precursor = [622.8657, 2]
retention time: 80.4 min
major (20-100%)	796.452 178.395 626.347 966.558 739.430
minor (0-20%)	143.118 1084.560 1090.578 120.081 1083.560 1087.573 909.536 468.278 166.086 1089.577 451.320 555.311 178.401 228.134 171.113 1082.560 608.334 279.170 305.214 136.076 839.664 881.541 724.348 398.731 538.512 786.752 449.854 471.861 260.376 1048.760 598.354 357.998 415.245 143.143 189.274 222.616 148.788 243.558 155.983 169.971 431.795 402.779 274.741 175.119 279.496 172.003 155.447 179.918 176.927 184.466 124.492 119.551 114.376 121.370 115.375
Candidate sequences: {"(+304.21)-YSALGLGLF": 0.99}
Error: +2.5 ppm
Matched intensity: 56%
Measured neutral mass: 1243.717 Da
Termini: one end was not made by the enzyme
Fragment matches:
ion	m/z
F immonium	120.081
Y immonium	136.076
int LG-28	143.118
y1	166.086
int LG	171.113
int GLG	228.134
y2	279.170
cleaved tag	305.214
b1	468.278
b2	555.311
a3	598.354
b3-18	608.334
b3	626.347
b4	739.430
b5	796.452
a6	881.541
b6	909.536
b7	966.558

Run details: Derived from Saccharomyces cerevisiae. The study profiles proteome and phosphoproteome changes during S-phase progression and mitotic arrest in budding yeast. Triplicate cultures were synchronized in G1 with alpha factor and released into fresh medium (harvested at 30 and 40 min, early and late S-phase) or into nocodazole (harvested at 90 min, mitotic arrest). Samples were multiplexed with TMT isobaric tags. Sample conditions: strain: W303; material: cells; genotype: wild type; medium: YEPD (yeast extract, peptone, glucose); method: TMT isobaric labelling. For digestion, trypsin was used. Fragmentation used: HCD.